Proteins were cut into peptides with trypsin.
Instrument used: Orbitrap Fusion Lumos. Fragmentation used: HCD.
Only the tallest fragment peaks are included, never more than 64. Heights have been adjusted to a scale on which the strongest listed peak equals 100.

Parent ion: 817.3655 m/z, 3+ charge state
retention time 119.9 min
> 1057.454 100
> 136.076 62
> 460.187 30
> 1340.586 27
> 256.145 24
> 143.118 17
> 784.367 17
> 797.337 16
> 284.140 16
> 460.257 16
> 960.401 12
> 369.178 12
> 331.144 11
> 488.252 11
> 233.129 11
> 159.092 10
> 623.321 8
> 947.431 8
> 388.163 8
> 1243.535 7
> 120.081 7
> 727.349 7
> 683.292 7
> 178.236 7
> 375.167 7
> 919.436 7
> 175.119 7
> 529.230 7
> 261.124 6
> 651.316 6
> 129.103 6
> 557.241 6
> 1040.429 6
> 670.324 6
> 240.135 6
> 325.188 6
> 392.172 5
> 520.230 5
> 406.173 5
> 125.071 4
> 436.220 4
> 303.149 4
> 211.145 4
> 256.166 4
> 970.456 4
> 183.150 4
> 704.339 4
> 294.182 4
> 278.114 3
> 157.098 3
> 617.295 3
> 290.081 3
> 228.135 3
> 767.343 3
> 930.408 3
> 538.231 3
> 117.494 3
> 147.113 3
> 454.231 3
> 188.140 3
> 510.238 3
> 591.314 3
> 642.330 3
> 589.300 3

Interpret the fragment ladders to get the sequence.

The neutral mass of the precursor (m/z 817.3655, 3+) is 2449.075 Da.

The y ions, taken from the C-terminus, build up from water plus a proton (19.018):
y1 175.119: +156.101 = R
y3 392.172: +217.053 = possibly C(+57.02) + G (order not shown)
y4 520.230: +128.058 = Q
y5 683.292: +163.062 = Y
y6 797.337: +114.045 = N
y7 960.401: +163.064 = Y
y8 1057.454: +97.053 = P
y9 1243.535: +186.081 = W
y10 1340.586: +97.051 = P
Remainder from the last y ion to MH+: 1109.50 = a gap, left open

b ladder as read from the N-terminus, with a proton (1.007) as the base:
b? 331.144: +330.137 = a gap, left open
b? 460.187: +129.043 = E
b? 557.241: +97.054 = P
b? 670.324: +113.083 = L/I
b? 727.349: +57.025 = G
b? 784.367: +57.018 = G
b? 947.431: +163.064 = Y

Given the precursor mass, the b ion at 947.431 and the y ion at 1340.586 break bonds that are 163.07 apart: Y

Together the steps give (330.137 Da)EPLGGYYPWPYNYQ(217.053 Da)R, with each open stretch written as its mass. I and L are not distinguished.

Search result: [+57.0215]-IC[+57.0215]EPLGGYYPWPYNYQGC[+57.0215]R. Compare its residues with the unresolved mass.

Gap 330.137 -> [+57.0215]-IC[+57.0215] (330.136)
Gap 217.053 -> GC[+57.0215] (217.052)
The whole peptide comes to 2449.062 Da, against 2449.075 measured.

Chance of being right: 0.90
Ions assigned: 136.076 imm(Y), 143.118 a1, 159.092 imm(W), 175.119 y1, 183.150 internal PL-CO, 211.145 internal PL, 228.135 internal LGG, 233.129 internal YP-CO, 256.145 internal PW-CO, 261.124 internal YP, 278.114 internal YN, 284.140 internal PW, 290.081 internal C[+57.0215]E, 303.149 a2, 325.188 internal PLGG, 331.144 b2, 375.167 internal PYN, 392.172 y3, 406.173 internal NYQ, 460.187 b3, 488.252 internal PLGGY, 520.230 y4, 529.230 y8²⁺, 538.231 internal PYNY, 557.241 b4, 642.330 a5, 651.316 internal PLGGYY, 670.324 b5, 683.292 y5, 727.349 b6, 784.367 b7, 797.337 y6, 919.436 a8, 947.431 b8, 960.401 y7, 1040.429 y8-NH3, 1057.454 y8, 1243.535 y9, 1340.586 y10